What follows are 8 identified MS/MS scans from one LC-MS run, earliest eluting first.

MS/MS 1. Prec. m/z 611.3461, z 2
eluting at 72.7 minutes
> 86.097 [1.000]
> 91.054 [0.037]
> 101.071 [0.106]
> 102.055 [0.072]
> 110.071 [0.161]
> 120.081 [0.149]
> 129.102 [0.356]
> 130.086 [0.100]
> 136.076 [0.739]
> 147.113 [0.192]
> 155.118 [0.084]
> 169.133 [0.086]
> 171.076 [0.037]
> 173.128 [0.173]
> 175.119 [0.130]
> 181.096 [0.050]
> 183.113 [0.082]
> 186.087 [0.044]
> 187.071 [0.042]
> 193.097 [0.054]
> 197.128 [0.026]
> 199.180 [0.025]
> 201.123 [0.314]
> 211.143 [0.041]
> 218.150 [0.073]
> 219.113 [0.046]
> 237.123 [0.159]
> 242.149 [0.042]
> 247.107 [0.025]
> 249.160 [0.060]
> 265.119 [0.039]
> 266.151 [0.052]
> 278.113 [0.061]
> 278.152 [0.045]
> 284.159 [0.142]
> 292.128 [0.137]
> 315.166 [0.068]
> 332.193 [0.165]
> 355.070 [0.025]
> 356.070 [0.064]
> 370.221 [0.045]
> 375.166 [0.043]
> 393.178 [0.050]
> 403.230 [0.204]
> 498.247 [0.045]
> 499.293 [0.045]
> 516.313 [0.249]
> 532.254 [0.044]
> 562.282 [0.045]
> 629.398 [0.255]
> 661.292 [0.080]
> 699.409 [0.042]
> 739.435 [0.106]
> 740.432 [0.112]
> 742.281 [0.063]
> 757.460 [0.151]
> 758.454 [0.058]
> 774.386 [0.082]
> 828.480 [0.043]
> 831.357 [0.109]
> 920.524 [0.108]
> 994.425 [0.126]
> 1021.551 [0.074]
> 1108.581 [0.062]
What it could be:
1) LSTYQILANAK (firm)
Formula: C55H92N14O17; Calculated mass: 1220.6765 Da; Intensity explained: 68%; Backbone bonds with an ion: 9 of 10; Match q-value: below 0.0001; Observed mass: 1220.678 Da; Stretches of unproven order: L1-S2
Peak assignments:
> 86.097 [1.000] <immonium L/I>
> 91.054 [0.037] <?>
> 101.071 [0.106] <immonium Q>
> 102.055 [0.072] <?>
> 110.071 [0.161] <?>
> 120.081 [0.149] <?>
> 129.102 [0.356] <y1-H2O>
> 130.086 [0.100] <y1-NH3>
> 136.076 [0.739] <immonium Y>
> 147.113 [0.192] <y1>
> 155.118 [0.084] <?>
> 169.133 [0.086] <?>
> 171.076 [0.037] <?>
> 173.128 [0.173] <a2>
> 175.119 [0.130] <?>
> 181.096 [0.050] <?>
> 183.113 [0.082] <b2-H2O>
> 186.087 [0.044] <int(AN)>
> 187.071 [0.042] <?>
> 193.097 [0.054] <?>
> 197.128 [0.026] <?>
> 199.180 [0.025] <?>
> 201.123 [0.314] <b2>
> 211.143 [0.041] <?>
> 218.150 [0.073] <y2>
> 219.113 [0.046] <?>
> 237.123 [0.159] <int(TY-CO)>
> 242.149 [0.042] <int(QI)>
> 247.107 [0.025] <int(TY-H2O)>
> 249.160 [0.060] <?>
> 265.119 [0.039] <int(TY)>
> 266.151 [0.052] <?>
> 278.113 [0.061] <?>
> 278.152 [0.045] <?>
> 284.159 [0.142] <b3-H2O>
> 292.128 [0.137] <int(YQ)>
> 315.166 [0.068] <y3-NH3>
> 332.193 [0.165] <y3>
> 355.070 [0.025] <?>
> 356.070 [0.064] <?>
> 370.221 [0.045] <?>
> 375.166 [0.043] <int(TYQ-H2O)>
> 393.178 [0.050] <int(TYQ)>
> 403.230 [0.204] <y4>
> 498.247 [0.045] <?>
> 499.293 [0.045] <?>
> 516.313 [0.249] <y5>
> 532.254 [0.044] <?>
> 562.282 [0.045] <?>
> 629.398 [0.255] <y6>
> 661.292 [0.080] <?>
> 699.409 [0.042] <?>
> 739.435 [0.106] <?>
> 740.432 [0.112] <y7-NH3>
> 742.281 [0.063] <?>
> 757.460 [0.151] <y7>
> 758.454 [0.058] <?>
> 774.386 [0.082] <?>
> 828.480 [0.043] <?>
> 831.357 [0.109] <?>
> 920.524 [0.108] <y8>
> 994.425 [0.126] <?>
> 1021.551 [0.074] <?>
> 1108.581 [0.062] <?>

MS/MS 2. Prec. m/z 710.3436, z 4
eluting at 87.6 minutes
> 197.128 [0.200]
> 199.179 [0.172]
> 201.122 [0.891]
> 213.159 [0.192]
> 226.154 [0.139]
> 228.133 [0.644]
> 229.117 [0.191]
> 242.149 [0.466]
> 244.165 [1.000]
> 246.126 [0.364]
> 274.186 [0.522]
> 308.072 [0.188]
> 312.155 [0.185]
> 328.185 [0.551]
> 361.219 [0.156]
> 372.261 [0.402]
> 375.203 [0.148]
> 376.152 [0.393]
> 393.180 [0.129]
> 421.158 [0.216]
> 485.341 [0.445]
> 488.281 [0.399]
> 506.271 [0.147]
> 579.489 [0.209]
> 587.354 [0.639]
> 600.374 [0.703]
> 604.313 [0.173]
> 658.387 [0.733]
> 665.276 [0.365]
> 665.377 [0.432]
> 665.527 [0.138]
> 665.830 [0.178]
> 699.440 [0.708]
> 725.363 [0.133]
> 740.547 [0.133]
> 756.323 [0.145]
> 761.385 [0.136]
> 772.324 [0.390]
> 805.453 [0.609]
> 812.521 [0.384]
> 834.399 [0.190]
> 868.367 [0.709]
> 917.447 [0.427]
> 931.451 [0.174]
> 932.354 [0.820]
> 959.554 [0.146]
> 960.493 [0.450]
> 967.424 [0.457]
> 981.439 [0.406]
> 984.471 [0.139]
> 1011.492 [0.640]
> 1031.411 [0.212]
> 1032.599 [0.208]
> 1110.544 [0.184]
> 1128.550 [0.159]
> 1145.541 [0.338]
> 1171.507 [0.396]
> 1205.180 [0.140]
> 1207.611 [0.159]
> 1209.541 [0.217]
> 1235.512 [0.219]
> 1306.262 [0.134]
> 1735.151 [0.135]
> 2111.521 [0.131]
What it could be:
1) DLM[+15.9949]C[+57.0215]IQSLC[+57.0215]QDKDGQAM[+15.9949]IVDIKPK (good)
Formula: C117H200N32O41S4; Calculated mass: 2837.3432 Da; Intensity explained: 30%; Backbone bonds with an ion: 10 of 23; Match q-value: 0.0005; Observed mass: 2837.345 Da; Stretches of unproven order: D1-L2, C4-L8, C9-A16, P23-K24
Peak assignments:
> 197.128 [0.200] <?>
> 199.179 [0.172] <?>
> 201.122 [0.891] <a2>
> 213.159 [0.192] <?>
> 226.154 [0.139] <y2-H2O>
> 228.133 [0.644] <?>
> 229.117 [0.191] <b2>
> 242.149 [0.466] <?>
> 244.165 [1.000] <y2>
> 246.126 [0.364] <?>
> 274.186 [0.522] <?>
> 308.072 [0.188] <?>
> 312.155 [0.185] <b3-CH4SO>
> 328.185 [0.551] <int(IVD)>
> 361.219 [0.156] <?>
> 372.261 [0.402] <y3>
> 375.203 [0.148] <?>
> 376.152 [0.393] <b3>
> 393.180 [0.129] <?>
> 421.158 [0.216] <int(LM[+15.9949]C[+57.0215])>
> 485.341 [0.445] <y4>
> 488.281 [0.399] <?>
> 506.271 [0.147] <?>
> 579.489 [0.209] <?>
> 587.354 [0.639] <?>
> 600.374 [0.703] <y5>
> 604.313 [0.173] <?>
> 658.387 [0.733] <?>
> 665.276 [0.365] <?>
> 665.377 [0.432] <?>
> 665.527 [0.138] <?>
> 665.830 [0.178] <?>
> 699.440 [0.708] <y6>
> 725.363 [0.133] <?>
> 740.547 [0.133] <?>
> 756.323 [0.145] <?>
> 761.385 [0.136] <?>
> 772.324 [0.390] <?>
> 805.453 [0.609] <?>
> 812.521 [0.384] <y7>
> 834.399 [0.190] <?>
> 868.367 [0.709] <?>
> 917.447 [0.427] <?>
> 931.451 [0.174] <y16^2>
> 932.354 [0.820] <?>
> 959.554 [0.146] <y8>
> 960.493 [0.450] <?>
> 967.424 [0.457] <?>
> 981.439 [0.406] <?>
> 984.471 [0.139] <?>
> 1011.492 [0.640] <?>
> 1031.411 [0.212] <?>
> 1032.599 [0.208] <?>
> 1110.544 [0.184] <?>
> 1128.550 [0.159] <?>
> 1145.541 [0.338] <?>
> 1171.507 [0.396] <?>
> 1205.180 [0.140] <?>
> 1207.611 [0.159] <?>
> 1209.541 [0.217] <?>
> 1235.512 [0.219] <?>
> 1306.262 [0.134] <?>
> 1735.151 [0.135] <?>
> 2111.521 [0.131] <?>

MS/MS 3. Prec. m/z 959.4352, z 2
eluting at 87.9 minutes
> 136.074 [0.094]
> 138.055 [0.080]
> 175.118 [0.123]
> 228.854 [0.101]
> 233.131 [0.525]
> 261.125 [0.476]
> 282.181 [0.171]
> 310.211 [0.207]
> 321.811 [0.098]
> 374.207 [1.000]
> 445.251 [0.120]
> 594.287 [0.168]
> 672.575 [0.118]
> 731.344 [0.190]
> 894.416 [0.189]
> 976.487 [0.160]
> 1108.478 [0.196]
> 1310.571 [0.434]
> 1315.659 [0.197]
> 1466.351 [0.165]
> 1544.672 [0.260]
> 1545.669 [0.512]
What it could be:
1) M[+15.9949]LIYASDVDYHFAGDGK (good)
Formula: C86H124N20O28S; Calculated mass: 1916.8615 Da; Intensity explained: 63%; Backbone bonds with an ion: 6 of 16; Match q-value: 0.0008; Observed mass: 1916.856 Da; Stretches of unproven order: M1-L2, Y4-A5, S6-D9, F12-K17
Peak assignments:
> 136.074 [0.094] <immonium Y>
> 138.055 [0.080] <?>
> 175.118 [0.123] <?>
> 228.854 [0.101] <?>
> 233.131 [0.525] <a2>
> 261.125 [0.476] <b2>
> 282.181 [0.171] <?>
> 310.211 [0.207] <b3-CH4SO>
> 321.811 [0.098] <?>
> 374.207 [1.000] <b3>
> 445.251 [0.120] <?>
> 594.287 [0.168] <y6>
> 672.575 [0.118] <?>
> 731.344 [0.190] <y7>
> 894.416 [0.189] <y8>
> 976.487 [0.160] <?>
> 1108.478 [0.196] <?>
> 1310.571 [0.434] <y12>
> 1315.659 [0.197] <?>
> 1466.351 [0.165] <?>
> 1544.672 [0.260] <y14>
> 1545.669 [0.512] <?>

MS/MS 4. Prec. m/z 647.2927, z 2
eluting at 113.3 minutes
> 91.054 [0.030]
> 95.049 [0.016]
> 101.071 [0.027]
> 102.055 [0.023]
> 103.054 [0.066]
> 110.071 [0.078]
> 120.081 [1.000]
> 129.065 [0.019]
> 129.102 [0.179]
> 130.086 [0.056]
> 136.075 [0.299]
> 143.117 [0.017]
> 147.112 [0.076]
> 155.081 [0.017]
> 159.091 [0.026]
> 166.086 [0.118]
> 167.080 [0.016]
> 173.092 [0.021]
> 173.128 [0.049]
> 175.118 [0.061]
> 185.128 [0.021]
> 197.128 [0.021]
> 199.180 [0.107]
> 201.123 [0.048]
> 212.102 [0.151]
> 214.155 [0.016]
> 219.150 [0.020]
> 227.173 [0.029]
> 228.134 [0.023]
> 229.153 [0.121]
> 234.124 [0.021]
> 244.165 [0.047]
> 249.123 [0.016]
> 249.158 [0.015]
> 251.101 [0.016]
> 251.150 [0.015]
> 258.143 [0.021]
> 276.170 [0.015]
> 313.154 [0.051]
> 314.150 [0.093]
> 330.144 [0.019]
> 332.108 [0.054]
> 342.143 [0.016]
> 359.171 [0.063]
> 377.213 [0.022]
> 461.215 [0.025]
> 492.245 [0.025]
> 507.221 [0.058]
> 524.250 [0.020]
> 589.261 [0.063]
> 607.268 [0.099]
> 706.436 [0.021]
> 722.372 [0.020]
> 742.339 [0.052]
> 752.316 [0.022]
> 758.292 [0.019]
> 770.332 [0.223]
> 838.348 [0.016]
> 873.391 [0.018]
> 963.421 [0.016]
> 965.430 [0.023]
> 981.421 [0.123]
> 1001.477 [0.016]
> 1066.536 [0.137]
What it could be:
1) KFTDDYPNFF (firm)
Formula: C63H80N12O18; Calculated mass: 1292.5714 Da; Intensity explained: 59%; Backbone bonds with an ion: 7 of 9; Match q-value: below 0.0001; Observed mass: 1292.571 Da; Stretches of unproven order: K1-F2, P7-N8
Peak assignments:
> 91.054 [0.030] <?>
> 95.049 [0.016] <?>
> 101.071 [0.027] <?>
> 102.055 [0.023] <?>
> 103.054 [0.066] <?>
> 110.071 [0.078] <?>
> 120.081 [1.000] <immonium F>
> 129.065 [0.019] <?>
> 129.102 [0.179] <?>
> 130.086 [0.056] <?>
> 136.075 [0.299] <immonium Y>
> 143.117 [0.017] <?>
> 147.112 [0.076] <?>
> 155.081 [0.017] <?>
> 159.091 [0.026] <?>
> 166.086 [0.118] <y1>
> 167.080 [0.016] <?>
> 173.092 [0.021] <?>
> 173.128 [0.049] <?>
> 175.118 [0.061] <?>
> 185.128 [0.021] <?>
> 197.128 [0.021] <?>
> 199.180 [0.107] <?>
> 201.123 [0.048] <?>
> 212.102 [0.151] <int(PN)>
> 214.155 [0.016] <?>
> 219.150 [0.020] <?>
> 227.173 [0.029] <?>
> 228.134 [0.023] <?>
> 229.153 [0.121] <?>
> 234.124 [0.021] <?>
> 244.165 [0.047] <?>
> 249.123 [0.016] <int(FT)>
> 249.158 [0.015] <?>
> 251.101 [0.016] <?>
> 251.150 [0.015] <?>
> 258.143 [0.021] <?>
> 276.170 [0.015] <b2>
> 313.154 [0.051] <y2>
> 314.150 [0.093] <?>
> 330.144 [0.019] <?>
> 332.108 [0.054] <int(TDD)>
> 342.143 [0.016] <?>
> 359.171 [0.063] <int(PNF)>
> 377.213 [0.022] <b3>
> 461.215 [0.025] <?>
> 492.245 [0.025] <b4>
> 507.221 [0.058] <y4-NH3>
> 524.250 [0.020] <y4>
> 589.261 [0.063] <b5-H2O>
> 607.268 [0.099] <b5>
> 706.436 [0.021] <?>
> 722.372 [0.020] <?>
> 742.339 [0.052] <a6>
> 752.316 [0.022] <b6-H2O>
> 758.292 [0.019] <?>
> 770.332 [0.223] <b6>
> 838.348 [0.016] <?>
> 873.391 [0.018] <?>
> 963.421 [0.016] <b8-H2O>
> 965.430 [0.023] <?>
> 981.421 [0.123] <b8>
> 1001.477 [0.016] <?>
> 1066.536 [0.137] <?>

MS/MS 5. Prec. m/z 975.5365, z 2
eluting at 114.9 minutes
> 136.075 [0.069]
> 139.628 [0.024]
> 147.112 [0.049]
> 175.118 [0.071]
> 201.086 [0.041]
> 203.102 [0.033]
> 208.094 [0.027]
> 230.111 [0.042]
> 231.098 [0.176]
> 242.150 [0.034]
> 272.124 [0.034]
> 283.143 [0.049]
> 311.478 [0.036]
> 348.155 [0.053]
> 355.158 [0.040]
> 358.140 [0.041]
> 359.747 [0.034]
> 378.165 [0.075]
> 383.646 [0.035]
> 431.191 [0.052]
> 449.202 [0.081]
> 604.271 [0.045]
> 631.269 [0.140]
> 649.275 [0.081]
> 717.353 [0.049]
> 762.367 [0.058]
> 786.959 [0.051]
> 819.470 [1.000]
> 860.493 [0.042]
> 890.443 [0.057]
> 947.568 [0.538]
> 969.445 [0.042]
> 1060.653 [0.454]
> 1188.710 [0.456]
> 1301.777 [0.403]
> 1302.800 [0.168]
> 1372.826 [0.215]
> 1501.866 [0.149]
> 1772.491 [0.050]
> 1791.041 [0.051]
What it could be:
1) TEFAEALQLKPTSLFVR (firm)
Formula: C90H144N22O26; Calculated mass: 1949.0622 Da; Intensity explained: 82%; Backbone bonds with an ion: 10 of 16; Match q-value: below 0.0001; Observed mass: 1949.058 Da; Stretches of unproven order: T1-E2, P11-V16
Peak assignments:
> 136.075 [0.069] <?>
> 139.628 [0.024] <?>
> 147.112 [0.049] <?>
> 175.118 [0.071] <y1>
> 201.086 [0.041] <int(AE)>
> 203.102 [0.033] <a2>
> 208.094 [0.027] <?>
> 230.111 [0.042] <?>
> 231.098 [0.176] <b2>
> 242.150 [0.034] <int(LQ)>
> 272.124 [0.034] <int(AEA)>
> 283.143 [0.049] <?>
> 311.478 [0.036] <?>
> 348.155 [0.053] <int(EFA)>
> 355.158 [0.040] <?>
> 358.140 [0.041] <?>
> 359.747 [0.034] <?>
> 378.165 [0.075] <b3>
> 383.646 [0.035] <?>
> 431.191 [0.052] <b4-H2O>
> 449.202 [0.081] <b4>
> 604.271 [0.045] <?>
> 631.269 [0.140] <b6-H2O>
> 649.275 [0.081] <b6>
> 717.353 [0.049] <?>
> 762.367 [0.058] <b7>
> 786.959 [0.051] <y14^2>
> 819.470 [1.000] <y7>
> 860.493 [0.042] <y15^2>
> 890.443 [0.057] <?>
> 947.568 [0.538] <y8>
> 969.445 [0.042] <?>
> 1060.653 [0.454] <y9>
> 1188.710 [0.456] <y10>
> 1301.777 [0.403] <y11>
> 1302.800 [0.168] <?>
> 1372.826 [0.215] <y12>
> 1501.866 [0.149] <y13>
> 1772.491 [0.050] <?>
> 1791.041 [0.051] <?>

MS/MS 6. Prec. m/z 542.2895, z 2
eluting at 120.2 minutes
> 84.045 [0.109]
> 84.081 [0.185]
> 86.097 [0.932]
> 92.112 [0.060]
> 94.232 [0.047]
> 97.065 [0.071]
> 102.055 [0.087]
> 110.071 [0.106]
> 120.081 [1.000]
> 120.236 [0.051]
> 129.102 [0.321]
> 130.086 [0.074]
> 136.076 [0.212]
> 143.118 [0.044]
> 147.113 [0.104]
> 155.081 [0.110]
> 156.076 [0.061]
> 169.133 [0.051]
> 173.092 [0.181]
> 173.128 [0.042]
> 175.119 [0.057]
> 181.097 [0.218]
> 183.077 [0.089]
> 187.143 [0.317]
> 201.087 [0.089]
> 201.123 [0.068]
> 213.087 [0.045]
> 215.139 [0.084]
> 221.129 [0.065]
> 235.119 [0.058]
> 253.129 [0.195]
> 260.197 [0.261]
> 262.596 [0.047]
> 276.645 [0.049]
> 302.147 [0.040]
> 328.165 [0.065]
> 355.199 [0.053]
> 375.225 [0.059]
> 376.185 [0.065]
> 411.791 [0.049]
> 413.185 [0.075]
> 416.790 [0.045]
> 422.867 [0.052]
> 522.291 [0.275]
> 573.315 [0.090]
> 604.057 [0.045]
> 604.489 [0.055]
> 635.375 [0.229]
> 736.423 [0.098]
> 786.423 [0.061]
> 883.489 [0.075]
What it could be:
1) EAFTLFDLK (firm)
Formula: C52H78N10O15; Calculated mass: 1082.5648 Da; Intensity explained: 67%; Backbone bonds with an ion: 7 of 8; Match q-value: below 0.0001; Observed mass: 1082.564 Da; Stretches of unproven order: E1-A2
Peak assignments:
> 84.045 [0.109] <immonium E-H2O>
> 84.081 [0.185] <immonium K-NH3>
> 86.097 [0.932] <immonium L/I>
> 92.112 [0.060] <?>
> 94.232 [0.047] <?>
> 97.065 [0.071] <?>
> 102.055 [0.087] <a1>
> 110.071 [0.106] <?>
> 120.081 [1.000] <immonium F>
> 120.236 [0.051] <?>
> 129.102 [0.321] <y1-H2O>
> 130.086 [0.074] <y1-NH3>
> 136.076 [0.212] <?>
> 143.118 [0.044] <?>
> 147.113 [0.104] <y1>
> 155.081 [0.110] <?>
> 156.076 [0.061] <?>
> 169.133 [0.051] <?>
> 173.092 [0.181] <a2>
> 173.128 [0.042] <?>
> 175.119 [0.057] <?>
> 181.097 [0.218] <?>
> 183.077 [0.089] <b2-H2O>
> 187.143 [0.317] <int(TL-CO)>
> 201.087 [0.089] <b2>
> 201.123 [0.068] <?>
> 213.087 [0.045] <?>
> 215.139 [0.084] <int(TL)>
> 221.129 [0.065] <?>
> 235.119 [0.058] <?>
> 253.129 [0.195] <?>
> 260.197 [0.261] <y2>
> 262.596 [0.047] <?>
> 276.645 [0.049] <?>
> 302.147 [0.040] <?>
> 328.165 [0.065] <?>
> 355.199 [0.053] <?>
> 375.225 [0.059] <y3>
> 376.185 [0.065] <int(LFD)>
> 411.791 [0.049] <?>
> 413.185 [0.075] <?>
> 416.790 [0.045] <?>
> 422.867 [0.052] <?>
> 522.291 [0.275] <y4>
> 573.315 [0.090] <?>
> 604.057 [0.045] <?>
> 604.489 [0.055] <?>
> 635.375 [0.229] <y5>
> 736.423 [0.098] <y6>
> 786.423 [0.061] <?>
> 883.489 [0.075] <y7>

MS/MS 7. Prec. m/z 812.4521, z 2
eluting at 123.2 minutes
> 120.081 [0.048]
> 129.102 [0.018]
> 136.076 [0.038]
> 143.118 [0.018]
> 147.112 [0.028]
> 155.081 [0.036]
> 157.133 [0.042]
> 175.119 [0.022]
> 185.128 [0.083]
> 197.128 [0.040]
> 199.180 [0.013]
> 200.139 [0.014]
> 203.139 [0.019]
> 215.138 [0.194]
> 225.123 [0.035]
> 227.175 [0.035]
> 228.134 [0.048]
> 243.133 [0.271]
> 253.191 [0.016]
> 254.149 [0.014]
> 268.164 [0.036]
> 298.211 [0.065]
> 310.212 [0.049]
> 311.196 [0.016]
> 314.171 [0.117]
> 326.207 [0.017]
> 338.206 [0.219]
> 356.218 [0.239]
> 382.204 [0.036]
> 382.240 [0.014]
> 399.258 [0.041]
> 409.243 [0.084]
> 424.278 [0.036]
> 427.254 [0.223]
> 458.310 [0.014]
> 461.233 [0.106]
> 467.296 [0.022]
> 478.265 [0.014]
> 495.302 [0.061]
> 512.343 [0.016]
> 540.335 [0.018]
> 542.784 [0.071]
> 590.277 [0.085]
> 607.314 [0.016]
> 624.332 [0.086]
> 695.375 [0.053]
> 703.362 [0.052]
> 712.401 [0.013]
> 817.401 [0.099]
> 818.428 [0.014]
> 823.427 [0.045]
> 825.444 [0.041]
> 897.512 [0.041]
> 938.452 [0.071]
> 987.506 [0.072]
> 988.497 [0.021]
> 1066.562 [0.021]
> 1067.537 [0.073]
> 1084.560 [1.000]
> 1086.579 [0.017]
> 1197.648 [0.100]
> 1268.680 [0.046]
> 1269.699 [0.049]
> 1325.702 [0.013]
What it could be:
1) ELLALPGINLEAQDK (firm)
Formula: C72H122N18O24; Calculated mass: 1622.8879 Da; Intensity explained: 81%; Backbone bonds with an ion: 10 of 14; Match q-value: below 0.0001; Observed mass: 1622.890 Da; Stretches of unproven order: E1-L2, G7-I8, A12-D14
Peak assignments:
> 120.081 [0.048] <?>
> 129.102 [0.018] <y1-H2O>
> 136.076 [0.038] <?>
> 143.118 [0.018] <?>
> 147.112 [0.028] <y1>
> 155.081 [0.036] <int(PG)>
> 157.133 [0.042] <int(LA-CO)>
> 175.119 [0.022] <?>
> 185.128 [0.083] <int(LA)>
> 197.128 [0.040] <?>
> 199.180 [0.013] <int(LL-CO)>
> 200.139 [0.014] <int(IN-CO)>
> 203.139 [0.019] <?>
> 215.138 [0.194] <a2>
> 225.123 [0.035] <b2-H2O>
> 227.175 [0.035] <int(LL)>
> 228.134 [0.048] <int(IN)>
> 243.133 [0.271] <b2>
> 253.191 [0.016] <?>
> 254.149 [0.014] <?>
> 268.164 [0.036] <int(LPG)>
> 298.211 [0.065] <int(LLA)>
> 310.212 [0.049] <?>
> 311.196 [0.016] <?>
> 314.171 [0.117] <int(LEA)>
> 326.207 [0.017] <?>
> 338.206 [0.219] <b3-H2O>
> 356.218 [0.239] <b3>
> 382.204 [0.036] <int(PGIN)>
> 382.240 [0.014] <?>
> 399.258 [0.041] <a4>
> 409.243 [0.084] <b4-H2O>
> 424.278 [0.036] <?>
> 427.254 [0.223] <b4>
> 458.310 [0.014] <?>
> 461.233 [0.106] <y4>
> 467.296 [0.022] <?>
> 478.265 [0.014] <?>
> 495.302 [0.061] <?>
> 512.343 [0.016] <a5>
> 540.335 [0.018] <b5>
> 542.784 [0.071] <y10^2>
> 590.277 [0.085] <y5>
> 607.314 [0.016] <?>
> 624.332 [0.086] <int(PGINLE)>
> 695.375 [0.053] <?>
> 703.362 [0.052] <y6>
> 712.401 [0.013] <?>
> 817.401 [0.099] <y7>
> 818.428 [0.014] <?>
> 823.427 [0.045] <?>
> 825.444 [0.041] <?>
> 897.512 [0.041] <?>
> 938.452 [0.071] <?>
> 987.506 [0.072] <y9>
> 988.497 [0.021] <?>
> 1066.562 [0.021] <?>
> 1067.537 [0.073] <y10-NH3>
> 1084.560 [1.000] <y10>
> 1086.579 [0.017] <?>
> 1197.648 [0.100] <y11>
> 1268.680 [0.046] <y12>
> 1269.699 [0.049] <?>
> 1325.702 [0.013] <?>

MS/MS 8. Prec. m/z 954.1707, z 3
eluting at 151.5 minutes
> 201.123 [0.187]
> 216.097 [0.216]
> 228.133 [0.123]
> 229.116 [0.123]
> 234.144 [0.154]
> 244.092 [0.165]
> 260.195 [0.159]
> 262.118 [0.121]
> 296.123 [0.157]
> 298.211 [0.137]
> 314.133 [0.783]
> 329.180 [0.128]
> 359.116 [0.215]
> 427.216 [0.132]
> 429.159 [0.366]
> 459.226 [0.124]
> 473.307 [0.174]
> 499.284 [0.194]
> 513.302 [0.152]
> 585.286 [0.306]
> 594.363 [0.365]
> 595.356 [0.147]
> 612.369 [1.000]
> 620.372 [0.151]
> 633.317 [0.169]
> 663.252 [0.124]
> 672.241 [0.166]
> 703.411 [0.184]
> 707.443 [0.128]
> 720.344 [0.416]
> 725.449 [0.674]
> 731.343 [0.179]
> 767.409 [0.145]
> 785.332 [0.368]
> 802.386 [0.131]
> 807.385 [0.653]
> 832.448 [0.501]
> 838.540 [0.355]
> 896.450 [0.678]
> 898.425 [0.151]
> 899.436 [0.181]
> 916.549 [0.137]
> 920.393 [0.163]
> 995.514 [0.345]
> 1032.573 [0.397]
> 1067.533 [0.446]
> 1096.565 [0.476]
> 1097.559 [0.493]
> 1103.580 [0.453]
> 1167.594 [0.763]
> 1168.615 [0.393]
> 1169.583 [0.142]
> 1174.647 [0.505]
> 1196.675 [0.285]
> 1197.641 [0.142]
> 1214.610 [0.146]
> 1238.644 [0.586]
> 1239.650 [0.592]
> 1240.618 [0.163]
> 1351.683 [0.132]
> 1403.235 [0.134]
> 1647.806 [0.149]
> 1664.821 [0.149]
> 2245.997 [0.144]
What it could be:
1) AILSQVLLDQDPTDIAATVEM[+15.9949]FNVLK (firm)
Formula: C127H210N30O42S; Calculated mass: 2859.4940 Da; Intensity explained: 59%; Backbone bonds with an ion: 14 of 25; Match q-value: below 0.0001; Observed mass: 2859.490 Da; Stretches of unproven order: A1-L3, S4-Q5, D9-I15, N23-V24, L25-K26
Peak assignments:
> 201.123 [0.187] <?>
> 216.097 [0.216] <?>
> 228.133 [0.123] <?>
> 229.116 [0.123] <?>
> 234.144 [0.154] <?>
> 244.092 [0.165] <?>
> 260.195 [0.159] <y2>
> 262.118 [0.121] <?>
> 296.123 [0.157] <int(DPT-H2O)>
> 298.211 [0.137] <b3>
> 314.133 [0.783] <int(DPT)>
> 329.180 [0.128] <int(LSQ)>
> 359.116 [0.215] <int(DQD)>
> 427.216 [0.132] <int(PTDI)>
> 429.159 [0.366] <int(DPTD)>
> 459.226 [0.124] <?>
> 473.307 [0.174] <y4>
> 499.284 [0.194] <?>
> 513.302 [0.152] <b5>
> 585.286 [0.306] <?>
> 594.363 [0.365] <b6-H2O>
> 595.356 [0.147] <?>
> 612.369 [1.000] <b6>
> 620.372 [0.151] <y5>
> 633.317 [0.169] <?>
> 663.252 [0.124] <?>
> 672.241 [0.166] <?>
> 703.411 [0.184] <y6-CH4SO>
> 707.443 [0.128] <b7-H2O>
> 720.344 [0.416] <?>
> 725.449 [0.674] <b7>
> 731.343 [0.179] <?>
> 767.409 [0.145] <y6>
> 785.332 [0.368] <?>
> 802.386 [0.131] <?>
> 807.385 [0.653] <?>
> 832.448 [0.501] <y7-CH4SO>
> 838.540 [0.355] <b8>
> 896.450 [0.678] <y7>
> 898.425 [0.151] <?>
> 899.436 [0.181] <?>
> 916.549 [0.137] <?>
> 920.393 [0.163] <?>
> 995.514 [0.345] <y8>
> 1032.573 [0.397] <y9-CH4SO>
> 1067.533 [0.446] <?>
> 1096.565 [0.476] <y9>
> 1097.559 [0.493] <y9 isotope>
> 1103.580 [0.453] <?>
> 1167.594 [0.763] <y10>
> 1168.615 [0.393] <?>
> 1169.583 [0.142] <?>
> 1174.647 [0.505] <y11-CH4SO>
> 1196.675 [0.285] <?>
> 1197.641 [0.142] <?>
> 1214.610 [0.146] <?>
> 1238.644 [0.586] <y11>
> 1239.650 [0.592] <y11 isotope>
> 1240.618 [0.163] <?>
> 1351.683 [0.132] <?>
> 1403.235 [0.134] <?>
> 1647.806 [0.149] <y15-NH3>
> 1664.821 [0.149] <?>
> 2245.997 [0.144] <?>

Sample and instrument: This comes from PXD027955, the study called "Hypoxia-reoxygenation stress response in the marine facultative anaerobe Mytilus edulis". Sample organism: Mytilus edulis. The sample: material: digestive gland mitochondria; extract: phosphoprotein enrichment; treatment: normoxic control. Protease used: trypsin. The instrument in this experiment was Q Exactive.